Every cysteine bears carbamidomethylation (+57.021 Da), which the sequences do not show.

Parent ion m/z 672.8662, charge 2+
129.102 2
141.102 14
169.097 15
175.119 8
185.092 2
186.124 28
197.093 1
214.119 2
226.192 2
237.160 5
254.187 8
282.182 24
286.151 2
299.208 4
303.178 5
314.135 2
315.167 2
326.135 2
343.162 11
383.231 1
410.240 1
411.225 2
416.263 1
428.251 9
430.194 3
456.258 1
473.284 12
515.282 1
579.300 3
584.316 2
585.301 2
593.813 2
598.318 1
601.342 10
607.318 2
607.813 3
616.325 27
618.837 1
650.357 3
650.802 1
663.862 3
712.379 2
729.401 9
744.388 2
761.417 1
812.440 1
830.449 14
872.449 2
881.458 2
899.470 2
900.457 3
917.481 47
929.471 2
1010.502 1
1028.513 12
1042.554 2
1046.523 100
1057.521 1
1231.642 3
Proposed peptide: unassigned

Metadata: Sample source (organism): Borreliella burgdorferi. The sample: run type: fraction series; strain: B31-5A4; extract: total proteome, high pH reversed-phase fractionation; fraction: fraction 11.